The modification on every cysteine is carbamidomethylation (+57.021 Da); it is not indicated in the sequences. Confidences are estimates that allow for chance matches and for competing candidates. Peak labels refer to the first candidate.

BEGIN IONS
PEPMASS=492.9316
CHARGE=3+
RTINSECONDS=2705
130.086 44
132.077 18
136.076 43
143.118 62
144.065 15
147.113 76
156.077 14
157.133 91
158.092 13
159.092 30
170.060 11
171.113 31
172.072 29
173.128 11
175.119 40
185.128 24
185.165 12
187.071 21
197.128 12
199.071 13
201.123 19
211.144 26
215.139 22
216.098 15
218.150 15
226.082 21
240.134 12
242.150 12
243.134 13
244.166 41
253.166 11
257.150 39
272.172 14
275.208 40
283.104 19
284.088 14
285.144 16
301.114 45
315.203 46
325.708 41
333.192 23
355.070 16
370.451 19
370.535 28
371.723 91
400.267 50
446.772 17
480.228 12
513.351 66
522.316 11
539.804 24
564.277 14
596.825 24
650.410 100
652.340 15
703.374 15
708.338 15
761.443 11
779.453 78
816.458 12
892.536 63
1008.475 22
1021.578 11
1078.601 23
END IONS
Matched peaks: y1 +K = 147.11, y2 +P = 244.17, y3 +R = 400.27, y4 +I = 513.35, y5 +H = 650.41, y5++ = 325.71, y6 +E = 779.45, y7 +L = 892.54, y7++ = 446.77, y8 +E = 1021.58, y9 +G = 1078.60, y9++ = 539.80, y10++ +N = 596.83, b2 +[Acetyl]-LE = 285.14, y1-NH3 = 130.09, y6-H2O = 761.44, y11-H2O++ = 652.34, a2 = 257.15, ENG-H2O internal = 283.10, ENG internal = 301.11
Peptide call: [Acetyl]-LENGELEHIRPK (99%)
Modifications: acetylation on the N-terminus; Error: -0.2 ppm; Explained intensity: 43%; Backbone bonds with an ion: 10 of 11; Residues whose order the peaks leave open: L1-E2

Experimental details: The sample under study is from Homo sapiens. Conditions of this sample: clinical group: histologically normal; time: fetal; material: ovary; extract: SDS-PAGE gel protein fractionation; method: gel fractionation, LTQ Orbitrap Velos; fraction: 20. Cleavage enzyme: trypsin. The technique used to fragment the peptides was HCD.